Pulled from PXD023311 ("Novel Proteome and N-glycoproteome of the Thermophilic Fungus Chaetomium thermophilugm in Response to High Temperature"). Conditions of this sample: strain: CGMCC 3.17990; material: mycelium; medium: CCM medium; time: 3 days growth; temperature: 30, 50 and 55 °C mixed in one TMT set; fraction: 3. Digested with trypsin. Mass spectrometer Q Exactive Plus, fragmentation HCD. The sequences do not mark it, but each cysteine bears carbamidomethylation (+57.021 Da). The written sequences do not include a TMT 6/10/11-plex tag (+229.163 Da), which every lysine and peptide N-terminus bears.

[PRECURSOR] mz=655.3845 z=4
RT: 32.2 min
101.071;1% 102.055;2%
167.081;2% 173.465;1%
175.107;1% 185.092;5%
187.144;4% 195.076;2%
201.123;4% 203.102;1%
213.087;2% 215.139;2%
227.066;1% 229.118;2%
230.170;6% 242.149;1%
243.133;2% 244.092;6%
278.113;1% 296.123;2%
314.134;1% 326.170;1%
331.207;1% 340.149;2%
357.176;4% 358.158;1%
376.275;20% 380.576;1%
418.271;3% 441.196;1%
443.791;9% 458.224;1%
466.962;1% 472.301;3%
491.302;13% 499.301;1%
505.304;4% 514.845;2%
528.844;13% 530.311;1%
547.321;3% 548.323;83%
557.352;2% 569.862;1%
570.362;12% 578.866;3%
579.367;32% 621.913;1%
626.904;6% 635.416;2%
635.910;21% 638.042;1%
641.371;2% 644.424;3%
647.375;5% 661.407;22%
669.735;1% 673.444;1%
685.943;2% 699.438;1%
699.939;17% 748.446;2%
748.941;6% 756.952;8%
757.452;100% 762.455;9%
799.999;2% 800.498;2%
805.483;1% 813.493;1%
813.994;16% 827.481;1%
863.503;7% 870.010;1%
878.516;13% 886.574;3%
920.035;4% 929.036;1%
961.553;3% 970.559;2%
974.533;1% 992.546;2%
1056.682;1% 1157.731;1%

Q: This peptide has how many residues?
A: A total of 18 residues.

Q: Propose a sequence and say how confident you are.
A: KALDGLTLQDLETTIGDK
Confidence: firm, 99%
Other candidates: none found

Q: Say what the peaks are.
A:
  101.07 imm(Q)
  102.06 imm(E)
  175.11 int. TT-CO
  185.09 int. TT-H2O
  187.14 int. LT-CO
  201.12 int. LD-CO
  203.10 int. TT
  215.14 int. LT
  229.12 int. LD
  230.17 cleaved tag
  242.15 int. LQ
  243.13 int. LE
  244.09 int. QD
  331.21 y4 2+
  340.15 int. DLE-H2O
  357.18 int. LQD
  358.16 int. DLE
  376.28 y1
  443.79 b4 2+
  458.22 int. TLQD
  472.30 b5 2+
  491.30 y2
  528.84 b6 2+
  530.31 y3-H2O
  548.32 y3
  570.36 b7-H2O 2+
  579.37 b7 2+
  626.90 b8-H2O 2+
  635.91 b8 2+
  661.41 y4
  699.94 b9 2+
  748.45 b10-H2O 2+
  748.94 b10-NH3 2+
  757.45 b10 2+
  762.46 y5
  805.48 b11-NH3 2+
  813.99 b11 2+
  863.50 y6
  870.01 b12-NH3 2+
  878.52 b12 2+
  886.57 b4
  920.04 b13-H2O 2+
  929.04 b13 2+
  970.56 b14-H2O 2+
  974.53 y7-H2O
  992.55 y7
  1056.68 b6
  1157.73 b7

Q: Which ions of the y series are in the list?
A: y1, y2, y3, y4, y5, y6 and y7.

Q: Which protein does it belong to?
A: Phenylalanine--tRNA ligase alpha subunit (CTHT_0027130, G0S6W7, Chaetomium thermophilum), residues 88 to 105.

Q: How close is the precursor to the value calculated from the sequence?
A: Taking 655.3859 as the calculated m/z, the error equals -2.2 ppm.

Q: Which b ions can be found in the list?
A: b4, b5, b6, b7, b8, b9, b10, b11, b12 and b13.